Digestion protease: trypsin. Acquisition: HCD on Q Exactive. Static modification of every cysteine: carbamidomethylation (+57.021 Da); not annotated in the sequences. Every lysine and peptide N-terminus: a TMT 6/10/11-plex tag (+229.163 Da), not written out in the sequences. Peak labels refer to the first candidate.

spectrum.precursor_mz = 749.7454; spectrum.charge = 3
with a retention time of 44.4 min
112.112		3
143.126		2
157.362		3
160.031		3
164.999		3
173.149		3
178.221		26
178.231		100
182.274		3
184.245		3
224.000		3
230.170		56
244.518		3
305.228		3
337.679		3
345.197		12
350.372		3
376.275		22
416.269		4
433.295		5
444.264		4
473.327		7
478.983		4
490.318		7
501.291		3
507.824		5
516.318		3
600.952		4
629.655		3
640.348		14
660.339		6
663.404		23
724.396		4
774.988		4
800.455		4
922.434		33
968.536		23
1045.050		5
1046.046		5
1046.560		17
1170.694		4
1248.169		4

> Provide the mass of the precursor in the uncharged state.
Computed: 2246.214 Da. Method: (m/z − 1.00728) × 3.

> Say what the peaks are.
376.275	y1
490.318	y2
800.455	y4
968.536	y6
663.404	y7++
345.197	b1
444.264	b2
660.339	b4
922.434	b6
640.348	b7++
724.396	b9++
416.269	a2
230.170	cleaved tag

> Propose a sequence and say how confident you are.
#1 DVSEFDKPAFYNK | 0.99

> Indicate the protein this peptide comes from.
Shugoshin 2 (Sgo2, D3ZWI4), residues 737 to 749.

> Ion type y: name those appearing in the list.
y1, y2, y4, y6 and y7.